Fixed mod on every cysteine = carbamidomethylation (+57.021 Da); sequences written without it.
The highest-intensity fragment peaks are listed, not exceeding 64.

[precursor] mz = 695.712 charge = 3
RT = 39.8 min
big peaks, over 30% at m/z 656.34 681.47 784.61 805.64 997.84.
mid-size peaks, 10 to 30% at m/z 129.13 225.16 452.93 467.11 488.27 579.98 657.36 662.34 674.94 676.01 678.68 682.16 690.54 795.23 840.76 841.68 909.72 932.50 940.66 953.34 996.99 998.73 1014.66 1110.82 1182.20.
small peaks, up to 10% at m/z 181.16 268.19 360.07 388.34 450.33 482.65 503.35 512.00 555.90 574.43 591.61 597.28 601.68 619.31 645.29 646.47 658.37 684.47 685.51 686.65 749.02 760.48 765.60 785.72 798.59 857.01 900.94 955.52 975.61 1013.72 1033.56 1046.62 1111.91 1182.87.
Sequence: (carb)-HSHAGELEALGGVKPAVLTR
Assignment confidence: leaning
Close rivals: none close
Precursor neutral mass: 2084.114 Da
Fragment assignments: 784.61 -> y7, 940.66 -> y9 +GV, 997.84 -> y10 +G, 1110.82 -> y11 +L, 555.90 -> y11^2+, 591.61 -> y12^2+ +A, 805.64 -> y16^2+, 909.72 -> y18^2+ +HA, 953.34 -> y19^2+ +S, 181.16 -> b1 +(carb)-H, 268.19 -> b2 +S, 662.34 -> b6, 452.93 -> b8^2+ +LE, 975.61 -> b9 +A, 488.27 -> y4 or b9^2+, 656.34 -> y6 or y13^2+, 785.72 -> y7 isotope, 998.73 -> y10 isotope, 1111.91 -> y11 isotope

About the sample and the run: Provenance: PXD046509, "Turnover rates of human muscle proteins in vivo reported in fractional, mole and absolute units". Origin (species): Homo sapiens. Three physically active volunteers drank deuterium oxide daily for 12 days, with vastus lateralis biopsies taken on days 8 and 12. Label-free proteomics measured protein abundance and fractional turnover from peptide mass isotopomer changes, to compare turnover in fractional, molar and absolute units. The protein sample was treated with trypsin for digestion. The instrument in this experiment was Q Exactive HF; ions were fragmented by HCD. Expect fragment mass errors of up to 0.5 m/z.